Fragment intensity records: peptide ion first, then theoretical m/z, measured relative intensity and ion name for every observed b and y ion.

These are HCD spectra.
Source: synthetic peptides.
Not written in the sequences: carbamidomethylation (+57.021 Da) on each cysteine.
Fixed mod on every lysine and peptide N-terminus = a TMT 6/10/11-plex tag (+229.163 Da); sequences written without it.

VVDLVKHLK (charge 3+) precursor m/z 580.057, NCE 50
	(313.7130, 20) "y3 2+"
	(329.2386, 420) "b1"
	(376.2757, 430) "y1"
	(428.3070, 140) "b2"
	(489.3598, 320) "y2"
	(492.3419, 20) "y4 2+"
	(543.3340, 999) "b3"
	(556.8758, 40) "b6 2+"
	(598.4182, 20) "y6 2+"
	(625.4053, 20) "b7 2+"
	(626.4187, 250) "y3"
	(656.4180, 310) "b4"
	(755.4865, 150) "b5"
	(983.6766, 10) "y4"

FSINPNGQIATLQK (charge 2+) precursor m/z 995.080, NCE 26
	(376.2757, 320) "y1"
	(377.2386, 230) "b1"
	(464.2707, 270) "b2"
	(504.3343, 280) "y2"
	(577.3547, 440) "b3"
	(617.4184, 170) "y3"
	(649.8851, 90) "y10 2+"
	(691.3976, 999) "b4"
	(706.9066, 40) "y11 2+"
	(718.4661, 230) "y4"
	(788.4504, 40) "b5"
	(789.5032, 290) "y5"
	(806.9647, 20) "y13 2+"
	(902.5872, 120) "y6"
	(959.5148, 60) "b7"
	(1030.6458, 40) "y7"
	(1200.6575, 150) "b9"
	(1271.6946, 140) "b10"
	(1298.7629, 799) "y10"
	(1372.7422, 100) "b11"
	(1412.8059, 340) "y11"
	(1485.8263, 90) "b12"
	(1612.9220, 140) "y13"
	(1613.8849, 140) "b13"

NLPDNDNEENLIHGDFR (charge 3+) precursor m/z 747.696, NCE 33
	(175.1190, 80) "y1"
	(316.1510, 250) "y5 2+"
	(322.1874, 999) "y2"
	(344.2131, 180) "b1"
	(372.6930, 50) "y6 2+"
	(429.2350, 20) "y7 2+"
	(437.2143, 30) "y3"
	(457.2972, 729) "b2"
	(486.2565, 20) "y8 2+"
	(494.2358, 260) "y4"
	(550.7778, 20) "y9 2+"
	(554.3500, 10) "b3"
	(615.2991, 20) "y10 2+"
	(631.2947, 599) "y5"
	(669.3769, 250) "b4"
	(672.3206, 20) "y11 2+"
	(744.3787, 330) "y6"
	(783.4199, 120) "b5"
	(857.4628, 110) "y7"
	(874.4261, 20) "b13 2+"
	(892.8953, 20) "y15 2+"
	(898.4468, 250) "b6"
	(960.4503, 90) "b15 2+"
	(971.5057, 160) "y8"
	(1012.4897, 120) "b7"
	(1100.5483, 120) "y9"
	(1141.5323, 80) "b8"
	(1229.5909, 40) "y10"
	(1270.5750, 50) "b9"
	(1343.6339, 20) "y11"
	(1384.6178, 100) "b10"
	(1497.7019, 50) "b11"
	(1610.7859, 40) "b12"

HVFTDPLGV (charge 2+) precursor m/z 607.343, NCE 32
	(118.0863, 20) "y1"
	(175.1077, 80) "y2"
	(288.1918, 30) "y3"
	(357.7104, 20) "b4 2+"
	(367.2291, 90) "b1"
	(385.2445, 180) "y4"
	(415.2239, 999) "b5 2+"
	(463.7503, 430) "b6 2+"
	(466.2975, 140) "b2"
	(500.2715, 10) "y5"
	(520.2924, 40) "b7 2+"
	(548.8030, 50) "b8 2+"
	(613.3660, 80) "b3"
	(714.4136, 60) "b4"
	(829.4406, 769) "b5"
	(926.4933, 30) "b6"
	(1039.5774, 40) "b7"
	(1096.5989, 20) "b8"